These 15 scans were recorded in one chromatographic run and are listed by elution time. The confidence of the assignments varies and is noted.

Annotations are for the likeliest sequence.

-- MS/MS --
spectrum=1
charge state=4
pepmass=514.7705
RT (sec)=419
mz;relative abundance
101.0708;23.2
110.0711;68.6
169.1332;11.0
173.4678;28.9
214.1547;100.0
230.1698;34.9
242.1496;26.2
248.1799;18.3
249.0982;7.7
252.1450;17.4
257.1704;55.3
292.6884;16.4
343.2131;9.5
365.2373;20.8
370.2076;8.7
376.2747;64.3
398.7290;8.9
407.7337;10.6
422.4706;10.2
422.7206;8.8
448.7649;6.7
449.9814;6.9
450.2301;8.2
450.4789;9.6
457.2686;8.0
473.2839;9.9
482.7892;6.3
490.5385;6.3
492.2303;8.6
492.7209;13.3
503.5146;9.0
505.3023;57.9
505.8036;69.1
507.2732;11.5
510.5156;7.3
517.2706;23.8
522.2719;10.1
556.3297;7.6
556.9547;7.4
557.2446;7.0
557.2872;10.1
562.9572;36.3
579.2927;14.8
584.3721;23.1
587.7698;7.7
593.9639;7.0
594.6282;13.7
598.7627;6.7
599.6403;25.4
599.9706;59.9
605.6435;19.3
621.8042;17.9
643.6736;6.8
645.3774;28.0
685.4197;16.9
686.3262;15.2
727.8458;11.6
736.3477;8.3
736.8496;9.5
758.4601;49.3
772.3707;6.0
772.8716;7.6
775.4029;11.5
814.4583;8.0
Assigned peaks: none
Top candidate: none found
Observed mass: 2055.053 Da

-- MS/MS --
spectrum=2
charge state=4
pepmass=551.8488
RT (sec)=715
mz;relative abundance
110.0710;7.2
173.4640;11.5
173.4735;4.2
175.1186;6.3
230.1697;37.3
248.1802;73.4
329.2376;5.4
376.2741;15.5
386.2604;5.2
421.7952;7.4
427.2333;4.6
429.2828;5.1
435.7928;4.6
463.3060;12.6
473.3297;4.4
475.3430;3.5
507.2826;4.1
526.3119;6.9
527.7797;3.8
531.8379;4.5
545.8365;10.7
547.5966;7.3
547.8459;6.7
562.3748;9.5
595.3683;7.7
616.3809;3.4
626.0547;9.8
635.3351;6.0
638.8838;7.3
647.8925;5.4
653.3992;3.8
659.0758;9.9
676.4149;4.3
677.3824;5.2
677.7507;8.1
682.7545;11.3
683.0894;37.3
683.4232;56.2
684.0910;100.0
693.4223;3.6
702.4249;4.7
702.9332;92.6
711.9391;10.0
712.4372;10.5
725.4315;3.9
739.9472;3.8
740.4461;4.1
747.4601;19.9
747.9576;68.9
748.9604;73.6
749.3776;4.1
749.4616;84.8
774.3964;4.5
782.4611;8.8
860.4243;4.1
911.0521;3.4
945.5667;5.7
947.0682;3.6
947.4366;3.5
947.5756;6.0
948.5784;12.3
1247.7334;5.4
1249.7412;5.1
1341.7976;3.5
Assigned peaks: none
Top candidate: unassigned
Observed mass: 2203.366 Da

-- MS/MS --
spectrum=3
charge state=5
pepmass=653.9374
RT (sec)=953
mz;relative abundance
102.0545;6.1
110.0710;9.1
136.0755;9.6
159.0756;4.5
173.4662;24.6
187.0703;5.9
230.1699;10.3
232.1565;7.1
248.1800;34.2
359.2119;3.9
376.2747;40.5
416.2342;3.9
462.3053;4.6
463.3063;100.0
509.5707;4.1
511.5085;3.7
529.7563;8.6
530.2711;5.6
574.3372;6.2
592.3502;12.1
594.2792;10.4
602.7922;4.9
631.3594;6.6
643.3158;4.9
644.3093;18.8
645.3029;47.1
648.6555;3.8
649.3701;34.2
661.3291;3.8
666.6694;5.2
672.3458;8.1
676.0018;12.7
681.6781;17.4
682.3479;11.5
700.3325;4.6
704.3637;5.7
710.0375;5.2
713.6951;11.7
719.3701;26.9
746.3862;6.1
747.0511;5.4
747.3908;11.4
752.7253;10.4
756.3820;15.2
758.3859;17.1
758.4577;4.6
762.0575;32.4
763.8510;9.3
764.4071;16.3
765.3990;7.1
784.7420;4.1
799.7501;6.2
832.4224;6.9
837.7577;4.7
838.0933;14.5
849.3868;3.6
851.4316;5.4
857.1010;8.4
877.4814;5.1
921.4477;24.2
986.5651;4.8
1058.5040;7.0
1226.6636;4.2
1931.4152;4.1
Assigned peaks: none
Top candidate: unidentified
Observed mass: 3264.651 Da

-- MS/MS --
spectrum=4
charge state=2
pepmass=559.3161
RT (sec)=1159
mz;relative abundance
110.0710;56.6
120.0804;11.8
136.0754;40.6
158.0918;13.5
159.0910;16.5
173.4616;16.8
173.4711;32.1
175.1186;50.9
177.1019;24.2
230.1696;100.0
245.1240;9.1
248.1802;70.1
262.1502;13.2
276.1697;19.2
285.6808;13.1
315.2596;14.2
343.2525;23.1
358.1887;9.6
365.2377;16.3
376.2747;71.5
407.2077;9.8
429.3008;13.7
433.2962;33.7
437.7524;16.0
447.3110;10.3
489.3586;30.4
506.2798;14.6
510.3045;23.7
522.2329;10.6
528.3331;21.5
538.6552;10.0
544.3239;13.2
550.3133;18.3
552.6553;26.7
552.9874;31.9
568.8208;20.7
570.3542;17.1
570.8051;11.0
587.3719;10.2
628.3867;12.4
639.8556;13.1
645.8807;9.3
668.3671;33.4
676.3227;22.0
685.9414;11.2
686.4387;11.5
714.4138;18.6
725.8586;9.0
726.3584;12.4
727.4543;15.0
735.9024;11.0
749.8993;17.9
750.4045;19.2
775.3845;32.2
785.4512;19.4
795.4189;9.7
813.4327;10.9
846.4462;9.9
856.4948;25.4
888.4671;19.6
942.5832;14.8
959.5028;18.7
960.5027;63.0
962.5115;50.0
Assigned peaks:
* 175.1186 = y1 +R
* 262.1502 = y2 +S
* 775.3845 = y7
* 343.2525 = b1 +[TMT6plex]-L
* 528.3331 = b3 +GQ
* 714.4138 = b4 +W
* 785.4512 = b5 +A
* 856.4948 = b6 +A
* 158.0918 = y1-NH3
* 245.1240 = y2-NH3
* 315.2596 = a1
* 550.3133 = precursor-H2O 2+
* 159.0910 = imm(W)
* 230.1696 = intact tag
Top candidate: [TMT6plex]-LGQWAASR
Confidence in the match: more likely than not, 80%
Close rivals: something unlisted [less likely, 20%]
Observed mass: 1116.618 Da

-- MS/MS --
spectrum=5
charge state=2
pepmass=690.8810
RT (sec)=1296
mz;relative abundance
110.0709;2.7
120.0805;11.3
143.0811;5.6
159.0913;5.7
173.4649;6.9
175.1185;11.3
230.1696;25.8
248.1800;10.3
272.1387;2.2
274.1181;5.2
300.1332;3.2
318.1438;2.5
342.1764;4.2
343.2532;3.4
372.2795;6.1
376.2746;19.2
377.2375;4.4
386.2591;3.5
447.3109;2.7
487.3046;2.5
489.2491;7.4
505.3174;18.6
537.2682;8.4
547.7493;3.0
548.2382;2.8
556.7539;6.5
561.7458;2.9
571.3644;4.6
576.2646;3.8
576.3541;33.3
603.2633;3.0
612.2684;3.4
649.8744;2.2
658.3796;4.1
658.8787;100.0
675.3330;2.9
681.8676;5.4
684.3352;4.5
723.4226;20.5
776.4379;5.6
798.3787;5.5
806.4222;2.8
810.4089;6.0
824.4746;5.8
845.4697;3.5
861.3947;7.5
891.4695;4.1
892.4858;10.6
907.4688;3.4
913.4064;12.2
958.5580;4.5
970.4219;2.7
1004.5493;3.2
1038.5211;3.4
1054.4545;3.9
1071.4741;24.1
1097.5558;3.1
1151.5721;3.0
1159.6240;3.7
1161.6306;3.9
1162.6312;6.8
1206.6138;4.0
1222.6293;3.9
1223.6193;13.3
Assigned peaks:
* 175.1185 = y1 +R
* 891.4695 = y8
* 1004.5493 = y9 +I
* 342.1764 = y3-NH3
* 845.4697 = b6-CH4SO
* 958.5580 = b7-CH4SO
* 658.8787 = precursor-CH4SO 2+
* 681.8676 = precursor-H2O 2+
* 120.0805 = imm(F)
* 230.1696 = intact tag
Top candidate: [TMT6plex]-M[Oxidation]IASNFLPSR
Confidence in the match: about even, 40%
Close rivals: something unlisted [about even, 60%]
Observed mass: 1379.747 Da

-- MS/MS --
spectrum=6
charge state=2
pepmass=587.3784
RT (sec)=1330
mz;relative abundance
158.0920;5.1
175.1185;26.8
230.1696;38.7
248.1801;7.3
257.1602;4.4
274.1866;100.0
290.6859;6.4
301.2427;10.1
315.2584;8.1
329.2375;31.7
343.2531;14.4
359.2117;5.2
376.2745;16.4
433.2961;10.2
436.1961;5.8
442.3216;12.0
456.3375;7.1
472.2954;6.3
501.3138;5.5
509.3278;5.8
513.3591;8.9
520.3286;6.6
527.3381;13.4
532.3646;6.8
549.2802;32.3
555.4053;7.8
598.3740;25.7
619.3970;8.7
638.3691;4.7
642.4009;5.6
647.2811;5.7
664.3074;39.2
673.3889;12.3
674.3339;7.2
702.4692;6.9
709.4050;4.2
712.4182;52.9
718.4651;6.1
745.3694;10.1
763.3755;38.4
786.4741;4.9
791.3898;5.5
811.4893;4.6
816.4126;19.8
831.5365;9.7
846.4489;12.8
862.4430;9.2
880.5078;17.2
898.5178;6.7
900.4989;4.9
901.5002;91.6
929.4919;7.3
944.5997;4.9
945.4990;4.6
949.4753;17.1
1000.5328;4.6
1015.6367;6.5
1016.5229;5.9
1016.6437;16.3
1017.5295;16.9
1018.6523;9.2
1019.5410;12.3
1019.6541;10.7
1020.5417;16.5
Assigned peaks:
* 376.2745 = y1 +K[TMT6plex]
* 433.2961 = y2 +G
* 532.3646 = y3 +V
* 702.4692 = y5 +GI
* 343.2531 = b1 +[TMT6plex]-L
* 472.2954 = b2 +E
* 642.4009 = b4 +GI
* 315.2584 = a1
* 230.1696 = intact tag
Top candidate: [TMT6plex]-LEGIVGK[TMT6plex]
Confidence in the match: less likely, 30%
Close rivals: [TMT6plex]-LEGLVGK[TMT6plex] [less likely, 30%]; something unlisted [about even, 40%]
Observed mass: 1172.742 Da
Likely interfering peptide: [TMT6plex]-ILVVSGK[TMT6plex] [z=2] - b2 456.3375, y3 520.3286, b3 555.4053, y4 619.3970, y5 718.4651

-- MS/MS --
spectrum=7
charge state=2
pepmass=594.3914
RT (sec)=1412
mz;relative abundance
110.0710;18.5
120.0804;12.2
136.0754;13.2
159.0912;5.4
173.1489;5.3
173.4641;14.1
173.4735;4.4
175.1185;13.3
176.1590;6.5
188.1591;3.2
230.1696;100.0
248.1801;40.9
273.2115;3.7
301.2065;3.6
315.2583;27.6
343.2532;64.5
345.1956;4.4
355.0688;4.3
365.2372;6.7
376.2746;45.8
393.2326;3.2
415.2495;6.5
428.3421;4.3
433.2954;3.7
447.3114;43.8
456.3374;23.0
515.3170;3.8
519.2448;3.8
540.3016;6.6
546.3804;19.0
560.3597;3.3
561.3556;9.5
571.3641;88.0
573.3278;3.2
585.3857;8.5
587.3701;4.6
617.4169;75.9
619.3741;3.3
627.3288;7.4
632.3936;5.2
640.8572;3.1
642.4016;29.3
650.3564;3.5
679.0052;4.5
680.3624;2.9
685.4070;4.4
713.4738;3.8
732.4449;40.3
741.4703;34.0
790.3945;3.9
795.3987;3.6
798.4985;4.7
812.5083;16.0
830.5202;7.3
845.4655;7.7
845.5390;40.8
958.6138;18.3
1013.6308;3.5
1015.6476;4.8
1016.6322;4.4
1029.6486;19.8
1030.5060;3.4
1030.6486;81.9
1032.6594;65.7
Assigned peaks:
* 376.2746 = y1 +K[TMT6plex]
* 447.3114 = y2 +A
* 546.3804 = y3 +V
* 617.4169 = y4 +A
* 732.4449 = y5 +D
* 343.2532 = b1 +[TMT6plex]-L
* 456.3374 = b2 +L
* 571.3641 = b3 +D
* 642.4016 = b4 +A
* 741.4703 = b5 +V
* 812.5083 = b6 +A
* 315.2583 = a1
* 428.3421 = a2
* 713.4738 = a5
* 585.3857 = precursor-H2O 2+
* 230.1696 = intact tag
Top candidate: [TMT6plex]-LLDAVAK[TMT6plex]
Confidence in the match: highly likely, 95%
Molecular formula: C49[13C]8H100N10[15N]2O14
Theoretical neutral mass: 1186.7691 Da
Cleavages seen: 6 of 6
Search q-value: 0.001
Observed mass: 1186.768 Da
Order not fixed by the main ion series: none

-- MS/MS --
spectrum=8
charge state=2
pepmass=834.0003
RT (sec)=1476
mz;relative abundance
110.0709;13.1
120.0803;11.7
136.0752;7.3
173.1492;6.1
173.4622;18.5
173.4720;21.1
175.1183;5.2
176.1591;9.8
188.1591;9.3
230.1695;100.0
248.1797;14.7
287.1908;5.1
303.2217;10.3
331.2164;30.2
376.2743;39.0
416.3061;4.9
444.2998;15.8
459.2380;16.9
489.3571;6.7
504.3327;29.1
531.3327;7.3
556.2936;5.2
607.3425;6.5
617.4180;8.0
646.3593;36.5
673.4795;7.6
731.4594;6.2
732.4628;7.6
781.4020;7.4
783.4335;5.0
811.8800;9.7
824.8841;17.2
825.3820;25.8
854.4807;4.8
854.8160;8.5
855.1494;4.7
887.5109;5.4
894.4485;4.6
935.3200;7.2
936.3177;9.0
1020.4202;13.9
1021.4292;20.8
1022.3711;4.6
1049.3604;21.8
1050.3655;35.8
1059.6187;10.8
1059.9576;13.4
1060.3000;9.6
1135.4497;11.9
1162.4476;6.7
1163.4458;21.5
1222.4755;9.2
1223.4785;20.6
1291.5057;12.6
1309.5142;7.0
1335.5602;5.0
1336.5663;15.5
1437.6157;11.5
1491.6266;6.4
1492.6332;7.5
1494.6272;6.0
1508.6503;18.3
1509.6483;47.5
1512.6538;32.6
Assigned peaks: none
Top candidate: no reliable match
Observed mass: 1665.986 Da

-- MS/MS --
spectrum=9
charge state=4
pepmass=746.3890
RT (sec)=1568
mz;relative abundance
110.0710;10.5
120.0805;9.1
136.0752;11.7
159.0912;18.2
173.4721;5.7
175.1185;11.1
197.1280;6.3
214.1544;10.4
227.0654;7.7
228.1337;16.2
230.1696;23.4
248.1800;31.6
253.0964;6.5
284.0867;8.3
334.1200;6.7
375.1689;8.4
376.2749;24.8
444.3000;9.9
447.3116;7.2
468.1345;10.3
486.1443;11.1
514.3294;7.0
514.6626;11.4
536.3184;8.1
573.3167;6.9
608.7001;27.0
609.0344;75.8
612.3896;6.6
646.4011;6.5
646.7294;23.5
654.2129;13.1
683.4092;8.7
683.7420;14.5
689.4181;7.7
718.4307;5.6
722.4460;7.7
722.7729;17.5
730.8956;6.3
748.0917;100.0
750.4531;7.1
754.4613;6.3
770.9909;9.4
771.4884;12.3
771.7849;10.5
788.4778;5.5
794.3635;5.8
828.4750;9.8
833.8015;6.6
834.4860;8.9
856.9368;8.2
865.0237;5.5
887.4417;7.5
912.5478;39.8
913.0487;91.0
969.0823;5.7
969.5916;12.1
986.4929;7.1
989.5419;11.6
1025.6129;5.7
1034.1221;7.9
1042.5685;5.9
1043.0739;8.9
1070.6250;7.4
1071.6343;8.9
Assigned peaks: none
Top candidate: no reliable match
Observed mass: 2981.527 Da

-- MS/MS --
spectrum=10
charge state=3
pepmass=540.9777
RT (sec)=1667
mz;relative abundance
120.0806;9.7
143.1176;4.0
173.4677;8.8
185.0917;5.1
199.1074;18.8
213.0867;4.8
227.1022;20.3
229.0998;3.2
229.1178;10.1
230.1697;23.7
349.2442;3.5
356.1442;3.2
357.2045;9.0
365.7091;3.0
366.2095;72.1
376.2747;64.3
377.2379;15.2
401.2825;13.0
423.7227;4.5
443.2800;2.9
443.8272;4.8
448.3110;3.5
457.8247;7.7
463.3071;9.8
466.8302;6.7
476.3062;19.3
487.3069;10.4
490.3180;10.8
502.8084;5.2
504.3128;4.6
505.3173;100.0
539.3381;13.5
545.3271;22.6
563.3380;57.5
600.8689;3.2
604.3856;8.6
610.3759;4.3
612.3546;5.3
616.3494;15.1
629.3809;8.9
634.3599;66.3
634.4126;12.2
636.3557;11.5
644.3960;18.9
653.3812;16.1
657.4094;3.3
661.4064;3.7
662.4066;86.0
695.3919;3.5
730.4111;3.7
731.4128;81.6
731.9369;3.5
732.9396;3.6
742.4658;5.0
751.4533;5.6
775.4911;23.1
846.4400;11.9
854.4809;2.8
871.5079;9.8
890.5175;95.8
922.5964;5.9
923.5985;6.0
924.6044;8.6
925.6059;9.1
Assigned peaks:
* 376.2747 = y1 +K[TMT6plex]
* 505.3173 = y2 +E
* 634.3599 = y3 +E
* 731.4128 = y4 +P
* 366.2095 = y4 2+
* 846.4400 = y5 +D
* 423.7227 = y5 2+
* 377.2379 = b1 +[TMT6plex]-F
* 476.3062 = b2 +V
* 563.3380 = b3 +S
* 662.4066 = b4 +V
* 775.4911 = b5 +L
* 890.5175 = b6 +D
* 487.3069 = y2-H2O
* 616.3494 = y3-H2O
* 357.2045 = y4-H2O 2+
* 545.3271 = b3-H2O
* 644.3960 = b4-H2O
* 349.2442 = a1
* 448.3110 = a2
* 634.4126 = a4
* 185.0917 = internal DP-CO
* 199.1074 = internal PE-CO
* 213.0867 = internal DP
* 227.1022 = internal PE
* 229.1178 = internal LD
* 356.1442 = internal PEE
* 120.0806 = imm(F)
* 230.1697 = intact tag
Top candidate: [TMT6plex]-FVSVLDPEEK[TMT6plex]
Confidence in the match: almost certain, 99%
Molecular formula: C69[13C]8H123N13[15N]2O22
Theoretical neutral mass: 1619.9176 Da
Cleavages seen: 9 of 9
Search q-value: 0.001
From protein: Putative autophagy protein (CTHT_0002060, G0RZ84)
Organism: Chaetomium thermophilum
Observed mass: 1619.911 Da
Order not fixed by the main ion series: none

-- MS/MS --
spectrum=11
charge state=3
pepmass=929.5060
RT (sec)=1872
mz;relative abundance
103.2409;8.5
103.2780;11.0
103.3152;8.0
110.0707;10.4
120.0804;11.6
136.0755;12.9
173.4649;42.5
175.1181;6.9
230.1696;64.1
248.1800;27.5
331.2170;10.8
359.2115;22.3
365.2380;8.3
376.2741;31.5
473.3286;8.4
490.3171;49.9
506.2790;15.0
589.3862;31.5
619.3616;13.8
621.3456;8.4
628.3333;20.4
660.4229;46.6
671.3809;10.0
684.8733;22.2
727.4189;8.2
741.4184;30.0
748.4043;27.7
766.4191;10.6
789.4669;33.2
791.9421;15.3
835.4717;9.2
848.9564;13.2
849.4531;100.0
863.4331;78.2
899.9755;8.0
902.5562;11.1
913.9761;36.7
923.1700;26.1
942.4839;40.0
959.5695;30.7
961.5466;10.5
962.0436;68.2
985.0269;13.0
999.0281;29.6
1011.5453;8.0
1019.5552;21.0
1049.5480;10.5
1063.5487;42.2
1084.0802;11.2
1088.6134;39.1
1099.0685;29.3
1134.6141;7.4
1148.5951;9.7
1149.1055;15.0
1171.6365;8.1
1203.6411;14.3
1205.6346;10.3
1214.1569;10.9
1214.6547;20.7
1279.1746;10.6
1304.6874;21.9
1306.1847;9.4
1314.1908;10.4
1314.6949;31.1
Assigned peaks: none
Top candidate: none found
Observed mass: 2785.496 Da

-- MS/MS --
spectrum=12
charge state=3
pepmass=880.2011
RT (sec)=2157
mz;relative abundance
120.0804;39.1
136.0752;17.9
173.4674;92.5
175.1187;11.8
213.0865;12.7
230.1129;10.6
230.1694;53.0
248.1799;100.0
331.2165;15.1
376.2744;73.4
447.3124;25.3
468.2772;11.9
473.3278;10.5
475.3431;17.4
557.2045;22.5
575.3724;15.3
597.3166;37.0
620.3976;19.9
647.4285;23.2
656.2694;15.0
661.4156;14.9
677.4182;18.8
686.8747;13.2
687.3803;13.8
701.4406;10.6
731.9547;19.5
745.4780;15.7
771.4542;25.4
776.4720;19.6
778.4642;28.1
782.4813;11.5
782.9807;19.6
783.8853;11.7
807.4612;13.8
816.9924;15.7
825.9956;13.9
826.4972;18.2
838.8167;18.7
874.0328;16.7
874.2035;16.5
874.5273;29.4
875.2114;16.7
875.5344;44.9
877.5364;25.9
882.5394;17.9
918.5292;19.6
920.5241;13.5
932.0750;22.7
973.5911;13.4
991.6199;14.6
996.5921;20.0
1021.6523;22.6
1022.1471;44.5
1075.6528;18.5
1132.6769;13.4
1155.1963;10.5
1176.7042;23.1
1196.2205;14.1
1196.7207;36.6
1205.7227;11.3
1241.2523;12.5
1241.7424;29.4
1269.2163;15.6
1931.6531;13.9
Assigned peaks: none
Top candidate: not identified
Observed mass: 2637.581 Da

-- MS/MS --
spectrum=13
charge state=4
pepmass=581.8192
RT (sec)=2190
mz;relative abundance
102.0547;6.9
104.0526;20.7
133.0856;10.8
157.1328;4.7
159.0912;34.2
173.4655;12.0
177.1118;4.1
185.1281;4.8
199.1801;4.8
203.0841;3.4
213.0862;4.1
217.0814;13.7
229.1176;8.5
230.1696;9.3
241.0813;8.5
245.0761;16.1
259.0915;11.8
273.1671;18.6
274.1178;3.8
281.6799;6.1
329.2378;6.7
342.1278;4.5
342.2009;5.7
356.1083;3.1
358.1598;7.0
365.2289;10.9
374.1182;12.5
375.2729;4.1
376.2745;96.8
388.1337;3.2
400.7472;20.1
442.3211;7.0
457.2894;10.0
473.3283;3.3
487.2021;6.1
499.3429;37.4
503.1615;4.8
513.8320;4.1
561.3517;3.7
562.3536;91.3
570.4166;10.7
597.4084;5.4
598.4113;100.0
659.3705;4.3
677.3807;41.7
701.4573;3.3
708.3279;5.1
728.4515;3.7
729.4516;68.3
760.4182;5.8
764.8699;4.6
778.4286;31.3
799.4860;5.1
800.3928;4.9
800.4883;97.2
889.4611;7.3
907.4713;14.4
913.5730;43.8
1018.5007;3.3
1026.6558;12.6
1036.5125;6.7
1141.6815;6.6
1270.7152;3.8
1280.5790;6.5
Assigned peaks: none
Top candidate: not identified
Observed mass: 2323.248 Da

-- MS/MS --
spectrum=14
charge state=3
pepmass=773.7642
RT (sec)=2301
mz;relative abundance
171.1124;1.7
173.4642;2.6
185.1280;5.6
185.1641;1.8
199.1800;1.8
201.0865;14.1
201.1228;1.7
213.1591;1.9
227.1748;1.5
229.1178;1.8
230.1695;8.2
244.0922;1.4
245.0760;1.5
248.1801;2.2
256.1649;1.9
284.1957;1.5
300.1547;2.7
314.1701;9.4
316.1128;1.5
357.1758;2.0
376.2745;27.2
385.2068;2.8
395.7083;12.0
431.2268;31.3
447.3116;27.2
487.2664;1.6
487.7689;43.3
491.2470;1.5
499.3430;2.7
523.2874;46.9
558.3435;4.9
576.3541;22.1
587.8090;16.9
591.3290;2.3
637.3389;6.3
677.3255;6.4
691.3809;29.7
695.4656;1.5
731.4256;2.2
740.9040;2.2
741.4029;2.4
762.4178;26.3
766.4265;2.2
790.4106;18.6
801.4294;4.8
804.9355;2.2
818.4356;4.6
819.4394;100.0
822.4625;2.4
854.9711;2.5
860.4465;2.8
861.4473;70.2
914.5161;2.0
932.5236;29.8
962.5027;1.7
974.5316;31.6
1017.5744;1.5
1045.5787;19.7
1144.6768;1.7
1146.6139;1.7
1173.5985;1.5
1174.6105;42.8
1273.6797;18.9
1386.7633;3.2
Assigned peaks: none
Top candidate: no peptide assigned
Observed mass: 2318.271 Da
A peptide near this m/z would explain some peaks: [TMT6plex]-TC[Carbamidomethyl]WLALAEVILGADEAK[TMT6plex] [z=3] - y1 376.2745, y2 447.3116, b2 491.2470, y3 576.3541, b3 677.3255, y4 691.3809, y5 762.4178, b4 790.4106, y6 819.4394, b5 861.4473, y7 932.5236, b6 974.5316, y9 1144.6768, b8 1174.6105, b9 1273.6797, b10 1386.7633

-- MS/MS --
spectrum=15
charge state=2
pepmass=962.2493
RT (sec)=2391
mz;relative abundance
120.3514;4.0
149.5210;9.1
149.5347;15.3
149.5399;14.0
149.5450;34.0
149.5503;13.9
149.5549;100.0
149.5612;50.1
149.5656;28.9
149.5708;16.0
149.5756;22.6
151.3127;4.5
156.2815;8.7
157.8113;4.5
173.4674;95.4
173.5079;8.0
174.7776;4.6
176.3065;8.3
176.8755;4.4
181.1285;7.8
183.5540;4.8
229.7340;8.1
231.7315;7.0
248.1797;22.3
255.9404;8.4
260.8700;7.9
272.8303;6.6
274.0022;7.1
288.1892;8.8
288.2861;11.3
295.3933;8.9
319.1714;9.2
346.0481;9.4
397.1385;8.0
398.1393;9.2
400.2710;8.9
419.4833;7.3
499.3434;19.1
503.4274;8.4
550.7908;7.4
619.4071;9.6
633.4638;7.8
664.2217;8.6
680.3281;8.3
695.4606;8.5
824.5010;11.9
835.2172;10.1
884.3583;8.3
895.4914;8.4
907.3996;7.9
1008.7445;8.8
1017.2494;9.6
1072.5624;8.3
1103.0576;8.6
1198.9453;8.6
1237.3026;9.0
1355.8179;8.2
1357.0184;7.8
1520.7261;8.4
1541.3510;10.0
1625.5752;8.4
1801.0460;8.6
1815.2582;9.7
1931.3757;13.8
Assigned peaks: none
Top candidate: not identified
Observed mass: 1922.484 Da

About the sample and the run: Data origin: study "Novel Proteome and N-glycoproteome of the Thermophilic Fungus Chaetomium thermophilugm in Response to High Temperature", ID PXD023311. The material is from Thermochaetoides thermophila. Recorded for this sample: strain: CGMCC 3.17990; material: mycelium; medium: CCM medium; time: 3 days growth; temperature: 30, 50 and 55 °C mixed in one TMT set; fraction: 13. The peptides come from proteins digested with trypsin. Acquisition: HCD on Q Exactive Plus.